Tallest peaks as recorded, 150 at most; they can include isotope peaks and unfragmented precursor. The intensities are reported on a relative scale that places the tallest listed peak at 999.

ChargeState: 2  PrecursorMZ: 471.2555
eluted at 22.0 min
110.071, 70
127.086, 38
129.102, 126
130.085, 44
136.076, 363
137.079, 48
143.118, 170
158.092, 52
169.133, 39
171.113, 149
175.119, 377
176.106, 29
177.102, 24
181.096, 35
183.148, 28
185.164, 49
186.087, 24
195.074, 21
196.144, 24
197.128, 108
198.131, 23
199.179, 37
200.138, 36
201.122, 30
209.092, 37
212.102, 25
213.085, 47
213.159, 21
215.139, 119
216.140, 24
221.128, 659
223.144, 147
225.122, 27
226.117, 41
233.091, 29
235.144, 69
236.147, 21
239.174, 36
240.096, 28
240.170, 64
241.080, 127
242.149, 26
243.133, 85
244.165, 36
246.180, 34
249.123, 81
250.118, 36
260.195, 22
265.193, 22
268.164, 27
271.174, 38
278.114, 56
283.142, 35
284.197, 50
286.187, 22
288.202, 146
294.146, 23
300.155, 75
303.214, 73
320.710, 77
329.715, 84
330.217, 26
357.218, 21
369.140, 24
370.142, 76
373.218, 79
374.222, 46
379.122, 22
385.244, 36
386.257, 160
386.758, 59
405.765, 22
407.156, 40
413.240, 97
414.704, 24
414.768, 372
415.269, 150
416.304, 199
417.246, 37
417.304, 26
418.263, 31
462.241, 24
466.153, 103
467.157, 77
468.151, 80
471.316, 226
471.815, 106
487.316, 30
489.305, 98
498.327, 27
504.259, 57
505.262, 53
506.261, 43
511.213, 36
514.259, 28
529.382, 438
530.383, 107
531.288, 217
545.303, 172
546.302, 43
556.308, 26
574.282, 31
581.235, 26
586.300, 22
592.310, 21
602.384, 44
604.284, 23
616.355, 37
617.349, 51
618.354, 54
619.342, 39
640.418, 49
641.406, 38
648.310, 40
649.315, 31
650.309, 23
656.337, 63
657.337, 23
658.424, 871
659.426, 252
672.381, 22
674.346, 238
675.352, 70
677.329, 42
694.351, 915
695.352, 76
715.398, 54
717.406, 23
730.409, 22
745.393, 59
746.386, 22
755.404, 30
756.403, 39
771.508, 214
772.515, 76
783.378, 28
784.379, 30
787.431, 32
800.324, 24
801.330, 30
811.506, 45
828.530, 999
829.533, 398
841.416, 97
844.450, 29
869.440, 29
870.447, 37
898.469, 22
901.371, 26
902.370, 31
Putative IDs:
#1 PVAEQIER - 80%
#2 another sequence or form - 20%
Measured neutral mass: 940.496 Da
Fragment ions:
mz,ion
158.092,y1-NH3+
169.133,a2+
175.119,y1+
197.128,b2+
198.131,b2+ 13C
240.170,a3+
268.164,b3+
417.246,y3+
545.303,y4+
546.302,y4+ 13C
656.337,y5-H2O+
657.337,y5-H2O+ 13C
674.346,y5+
675.352,y5+ 13C
844.450,y7+

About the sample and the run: Protein digestion was performed with trypsin. Precursors were fragmented using HCD; instrument: Orbitrap Fusion Lumos.